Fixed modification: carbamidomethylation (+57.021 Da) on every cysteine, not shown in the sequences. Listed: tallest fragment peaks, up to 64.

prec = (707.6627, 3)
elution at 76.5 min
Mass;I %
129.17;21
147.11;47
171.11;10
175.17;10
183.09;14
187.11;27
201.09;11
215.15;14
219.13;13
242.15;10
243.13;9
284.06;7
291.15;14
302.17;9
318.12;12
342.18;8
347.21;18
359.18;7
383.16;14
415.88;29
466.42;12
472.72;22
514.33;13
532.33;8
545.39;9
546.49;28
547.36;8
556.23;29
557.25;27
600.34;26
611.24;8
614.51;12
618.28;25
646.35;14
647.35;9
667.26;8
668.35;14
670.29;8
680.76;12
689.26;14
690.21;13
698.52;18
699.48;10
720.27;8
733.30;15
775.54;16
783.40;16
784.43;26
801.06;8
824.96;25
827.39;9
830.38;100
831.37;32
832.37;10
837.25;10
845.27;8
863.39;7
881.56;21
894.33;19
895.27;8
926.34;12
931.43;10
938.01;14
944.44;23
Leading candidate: AEIHCFSVM(ox)VTPDASTPSR (firm)
Modified residues: oxidation on M9 | Formula: C89H141N25O31S2 | Calculated monoisotopic mass: 2119.9667 Da | Mass error: -0.2 ppm | From protein: tRNA (34-2'-O)-methyltransferase regulator WDR6 (Wdr6, Q99ME2) | Taxon: Mus musculus | Precursor neutral mass: 2119.966 Da | Residues whose order the peaks leave open: A1-E2, I3-C5, F6-S7, A14-T16, P17-S18
Ions assigned: 830.38 y8, 415.88 y8^2, 546.49 b9^2, 618.28 y6, 944.44 b8, 472.72 b8^2, 733.30 y7, 183.09 b2-H2O, 646.35 b11^2, 926.34 b8-H2O, 466.42 y9^2, 201.09 b2, 175.17 y1, 931.43 y9, 845.27 b7, 611.24 b5, 342.18 y3-NH3, 359.18 y3

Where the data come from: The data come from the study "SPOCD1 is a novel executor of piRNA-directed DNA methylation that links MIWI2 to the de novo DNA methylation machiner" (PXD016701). The biological material was derived from Mus musculus. The sample: material: foetal testis; time: embryonic day 16.5; genotype: Spocd1 HA-tagged (Spocd1HA/+); treatment: benzonase; extract: anti-HA immunoprecipitation. Digested with trypsin. Run on Orbitrap Fusion Lumos, fragmented with HCD. Fragment tolerance: 0.5 m/z.